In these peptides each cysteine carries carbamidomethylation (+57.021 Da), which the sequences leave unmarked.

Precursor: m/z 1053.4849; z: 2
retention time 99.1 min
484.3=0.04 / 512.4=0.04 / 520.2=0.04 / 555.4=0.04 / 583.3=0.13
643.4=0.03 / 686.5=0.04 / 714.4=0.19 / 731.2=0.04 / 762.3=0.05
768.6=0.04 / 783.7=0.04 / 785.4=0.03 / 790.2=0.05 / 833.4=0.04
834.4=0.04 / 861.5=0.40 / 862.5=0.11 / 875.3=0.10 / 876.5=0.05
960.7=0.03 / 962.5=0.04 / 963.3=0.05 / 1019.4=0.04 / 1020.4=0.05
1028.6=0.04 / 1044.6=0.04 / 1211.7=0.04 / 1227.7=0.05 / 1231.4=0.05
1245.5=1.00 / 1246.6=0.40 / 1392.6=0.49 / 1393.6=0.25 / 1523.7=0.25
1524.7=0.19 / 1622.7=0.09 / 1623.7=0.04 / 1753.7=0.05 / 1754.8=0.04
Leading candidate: APAIMVMFPEGSPEEGGQMK (confidence 90%)
PTMs: none | Molecular formula: C91H144N22O29S3 | Precursor error: -3.8 ppm | Explained intensity: 86% | Cleavages seen: 9 of 19
Annotation: 484.3 is b5, 520.2 is y5, 555.4 is a6, 583.3 is b6, 714.4 is b7, 762.3 is y14^2, 833.4 is a8, 861.5 is b8, 862.5 is b8 13C, 875.3 is y8, 962.5 is y9, 1019.4 is y10, 1044.6 is precursor-H2O^2, 1227.7 is y12-H2O, 1245.5 is y12, 1246.6 is y12 13C, 1392.6 is y13, 1393.6 is y13 13C, 1523.7 is y14, 1524.7 is y14 13C, 1622.7 is y15, 1623.7 is y15 13C, 1753.7 is y16, 1754.8 is y16 13C

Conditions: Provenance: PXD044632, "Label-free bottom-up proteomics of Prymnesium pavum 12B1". Species of origin: Prymnesium parvum. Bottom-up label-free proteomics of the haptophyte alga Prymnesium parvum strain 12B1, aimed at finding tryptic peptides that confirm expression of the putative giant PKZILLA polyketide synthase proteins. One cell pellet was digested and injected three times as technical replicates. Experimental condition: strain: 12B1; material: lyophilized cell pellet; extract: tryptic peptides (urea/SDS lysate). The digestion used trypsin. Measured on Orbitrap Fusion (CID). Low-resolution MS/MS; allow 0.5 m/z on fragment masses.